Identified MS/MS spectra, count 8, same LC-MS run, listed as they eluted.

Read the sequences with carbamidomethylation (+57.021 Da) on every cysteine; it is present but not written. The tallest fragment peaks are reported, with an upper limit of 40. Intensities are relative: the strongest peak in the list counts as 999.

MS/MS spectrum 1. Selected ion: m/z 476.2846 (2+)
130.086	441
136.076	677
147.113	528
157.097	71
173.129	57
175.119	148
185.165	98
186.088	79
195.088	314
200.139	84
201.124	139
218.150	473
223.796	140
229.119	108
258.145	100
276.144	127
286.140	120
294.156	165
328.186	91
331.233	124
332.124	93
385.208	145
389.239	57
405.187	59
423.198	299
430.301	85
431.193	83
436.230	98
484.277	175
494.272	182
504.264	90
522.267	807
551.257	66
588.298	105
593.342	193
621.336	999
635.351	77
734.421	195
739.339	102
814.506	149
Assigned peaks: y1+ +K 147.113, y2+ +A 218.150, y3+ +I 331.233, y4+ +V 430.301, y8+ 814.506, b2+ +HG 195.088, b3+ +V 294.156, b4+ +E 423.198, b5+ +V 522.267, b6+ +V 621.336, b7+ +I 734.421, y1-NH3+ 130.086, y2-H2O+ 200.139, y2-NH3+ 201.124, b3-H2O+ 276.144, b4-H2O+ 405.187, a5+ 494.272, a6+ 593.342, int(GV) 157.097, int(VE) 229.119, int(GVE) 286.140, int(VEV) 328.186, int(GVEV) 385.208
Suggested sequence: HGVEVVIAK
Probability correct: 99%
Precursor mass error: -0.3 ppm
Precursor neutral mass: 950.555 Da

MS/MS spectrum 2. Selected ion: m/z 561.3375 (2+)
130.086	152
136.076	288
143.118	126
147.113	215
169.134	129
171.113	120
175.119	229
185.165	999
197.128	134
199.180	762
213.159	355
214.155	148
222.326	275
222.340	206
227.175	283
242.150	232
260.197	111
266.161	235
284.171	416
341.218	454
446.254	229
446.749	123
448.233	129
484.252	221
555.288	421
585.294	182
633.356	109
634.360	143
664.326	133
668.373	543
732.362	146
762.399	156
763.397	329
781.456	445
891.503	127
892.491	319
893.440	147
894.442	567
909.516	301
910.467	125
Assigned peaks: y1+ +K 147.113, y2+ +H 284.171, y4+ +AE 484.252, y5+ +A 555.288, y6+ +L 668.373, y7+ +I 781.456, y8+ +Q 909.516, b2+ +VI 213.159, b3+ +Q 341.218, y1-NH3+ 130.086, y2-H2O+ 266.161, y8-H2O+ 891.503, y8-NH3+ 892.491, y8-H2O++ 446.254, y8-NH3++ 446.749, a2+ 185.165, int(IL-CO) 199.180, int(IQ-CO) 214.155, int(IL) 227.175, int(IQ) 242.150
Suggested sequence: VIQILAAEHK
Probability correct: 99%
Precursor mass error: +0.0 ppm
Precursor neutral mass: 1120.660 Da

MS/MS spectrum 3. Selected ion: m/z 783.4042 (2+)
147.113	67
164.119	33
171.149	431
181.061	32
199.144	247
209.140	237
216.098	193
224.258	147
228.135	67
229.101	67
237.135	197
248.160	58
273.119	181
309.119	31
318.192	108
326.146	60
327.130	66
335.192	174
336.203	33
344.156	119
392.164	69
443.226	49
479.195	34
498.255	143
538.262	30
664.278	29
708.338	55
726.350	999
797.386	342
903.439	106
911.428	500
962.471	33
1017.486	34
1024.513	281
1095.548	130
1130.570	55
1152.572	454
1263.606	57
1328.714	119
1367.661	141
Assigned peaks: y1+ +K 147.113, y2+ +T 248.160, y3+ +S 335.192, y4+ +Y 498.255, y6+ +PM 726.350, y7+ +A 797.386, y8+ +N 911.428, y9+ +I 1024.513, y10+ +A 1095.548, y11+ +G 1152.572, y13+ +SQ 1367.661, b2+ +VV 199.144, y6-H2O+ 708.338, y12-NH3+ 1263.606, a2+ 171.149, int(SQ) 216.098, int(IN) 228.135, int(PM) 229.101, int(SQG) 273.119, int(SQGA) 344.156, int(PMY) 392.164, int(PMYS) 479.195
Suggested sequence: VVSQGAINAPMYSTK
Probability correct: 99%
Precursor mass error: +1.2 ppm
Precursor neutral mass: 1564.794 Da

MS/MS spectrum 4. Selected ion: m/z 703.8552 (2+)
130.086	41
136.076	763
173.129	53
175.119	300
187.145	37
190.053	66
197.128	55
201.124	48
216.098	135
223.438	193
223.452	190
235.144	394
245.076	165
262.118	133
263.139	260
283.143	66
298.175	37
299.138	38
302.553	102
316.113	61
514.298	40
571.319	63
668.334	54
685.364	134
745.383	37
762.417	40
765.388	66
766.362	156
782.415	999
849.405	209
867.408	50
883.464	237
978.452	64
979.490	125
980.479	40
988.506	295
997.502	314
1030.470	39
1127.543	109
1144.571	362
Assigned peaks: y1+ +R 175.119, y4+ +PLE 514.298, y5+ +G 571.319, y6+ +N 685.364, y7+ +P 782.415, y8+ +T 883.464, y9+ +N 997.502, y10+ +F 1144.571, b2+ +VY 263.139, y6-NH3+ 668.334, y7-NH3+ 765.388, y9-H2O+ 979.490, y9-NH3+ 980.479, y10-NH3+ 1127.543, a2+ 235.144, int(NT) 216.098, int(FN) 262.118, imm. Y 136.076
Suggested sequence: VYFNTPNGPLER
Probability correct: 99%
Precursor mass error: -2.2 ppm
Precursor neutral mass: 1405.696 Da

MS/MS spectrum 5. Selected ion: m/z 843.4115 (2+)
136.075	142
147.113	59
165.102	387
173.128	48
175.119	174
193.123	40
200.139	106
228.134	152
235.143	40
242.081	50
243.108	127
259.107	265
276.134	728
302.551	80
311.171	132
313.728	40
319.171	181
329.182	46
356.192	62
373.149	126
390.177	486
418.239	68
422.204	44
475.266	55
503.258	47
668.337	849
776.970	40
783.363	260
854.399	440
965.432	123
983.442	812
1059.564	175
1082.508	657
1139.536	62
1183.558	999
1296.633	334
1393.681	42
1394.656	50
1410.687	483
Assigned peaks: y1+ +R 175.119, y3+ +GS 319.171, y4+ +V 418.239, y6+ +SY 668.337, y7+ +D 783.363, y8+ +A 854.399, y9+ +E 983.442, y10+ +V 1082.508, y11+ +T 1183.558, y12+ +L 1296.633, y13+ +N 1410.687, b2+ +FQ 276.134, b3+ +N 390.177, b4+ +L 503.258, y9-H2O+ 965.432, b2-NH3+ 259.107, b3-NH3+ 373.149, a4+ 475.266, int(NL-CO) 200.139, int(NL) 228.134, int(QN) 243.108, int(NLT-H2O) 311.171, int(NLT) 329.182, int(QNL) 356.192, imm. Y 136.075
Suggested sequence: FQNLTVEADSYVGSR
Probability correct: 99%
Precursor mass error: +1.7 ppm
Precursor neutral mass: 1684.808 Da

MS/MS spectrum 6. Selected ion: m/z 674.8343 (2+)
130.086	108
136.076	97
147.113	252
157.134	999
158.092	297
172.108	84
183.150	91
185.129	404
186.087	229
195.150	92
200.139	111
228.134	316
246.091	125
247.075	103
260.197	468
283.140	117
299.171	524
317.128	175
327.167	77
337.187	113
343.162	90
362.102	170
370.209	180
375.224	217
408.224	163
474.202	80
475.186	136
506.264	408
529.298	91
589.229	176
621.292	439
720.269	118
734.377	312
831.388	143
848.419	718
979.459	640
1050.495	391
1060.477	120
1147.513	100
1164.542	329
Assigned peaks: y1+ +K 147.113, y2+ +L 260.197, y3+ +D 375.224, y4+ +M 506.264, y5+ +D 621.292, y6+ +L 734.377, y7+ +N 848.419, y8+ +M 979.459, y9+ +A 1050.495, y10+ +N 1164.542, b2+ +AL 185.129, b3+ +N 299.171, b4+ +A 370.209, y1-NH3+ 130.086, y7-NH3+ 831.388, y10-NH3+ 1147.513, a2+ 157.134, int(NA-CO) 158.092, int(NA) 186.087, int(LN-CO) 200.139, int(LN) 228.134, int(MN) 246.091, int(DM) 247.075, int(NAM) 317.128, int(NLD) 343.162, int(DMD) 362.102, int(MNLD) 474.202, int(LDMD) 475.186
Suggested sequence: ALNAMNLDMDLK
Probability correct: 99%
Precursor mass error: +1.0 ppm
Precursor neutral mass: 1347.654 Da

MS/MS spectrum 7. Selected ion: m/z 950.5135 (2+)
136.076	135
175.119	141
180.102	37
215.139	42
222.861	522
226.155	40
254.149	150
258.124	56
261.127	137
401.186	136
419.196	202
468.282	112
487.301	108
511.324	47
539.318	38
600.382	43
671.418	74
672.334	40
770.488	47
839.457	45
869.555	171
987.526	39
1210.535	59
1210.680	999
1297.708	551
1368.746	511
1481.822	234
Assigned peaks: y1+ +R 175.119, y4+ +QAL 487.301, y5+ +I 600.382, y6+ +A 671.418, y7+ +V 770.488, y8+ +V 869.555, y11+ +PED 1210.680, y12+ +S 1297.708, y13+ +A 1368.746, y14+ +I 1481.822, b4+ 419.196, b3-H2O+ 254.149, b4-H2O+ 401.186, b5-CH4SO+ 468.282, b6-CH4SO+ 539.318, b7-H2O+ 672.334, int(TL) 215.139, int(LM[Oxidation]) 261.127
Suggested sequence: GTLM[Oxidation]IASPEDVVAIQALR
Probability correct: 99%
Precursor mass error: -0.6 ppm
Precursor neutral mass: 1899.012 Da

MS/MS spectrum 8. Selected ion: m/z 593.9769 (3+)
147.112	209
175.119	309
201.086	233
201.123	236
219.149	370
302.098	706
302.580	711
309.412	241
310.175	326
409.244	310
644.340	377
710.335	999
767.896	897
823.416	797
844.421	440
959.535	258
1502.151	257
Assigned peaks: y1+ +K 147.112, y2+ +Y 310.175, y3+ +V 409.244, y6+ +DGE 710.335, y7+ +L 823.416, b7+ 644.340, b9+ +AE 844.421, int(AE) 201.086, int(DGE) 302.098
Suggested sequence: APGTGLFAEILDGEVYK
Probability correct: 90%
Precursor mass error: -0.1 ppm
Precursor neutral mass: 1778.909 Da

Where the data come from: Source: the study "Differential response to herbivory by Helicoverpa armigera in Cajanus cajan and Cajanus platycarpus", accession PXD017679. Species: Cajanus cajan. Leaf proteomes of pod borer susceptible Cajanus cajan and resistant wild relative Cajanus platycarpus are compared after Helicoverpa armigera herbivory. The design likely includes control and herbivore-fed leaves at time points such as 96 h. The protein sample was treated with trypsin for digestion. MS/MS acquired on Q Exactive HF.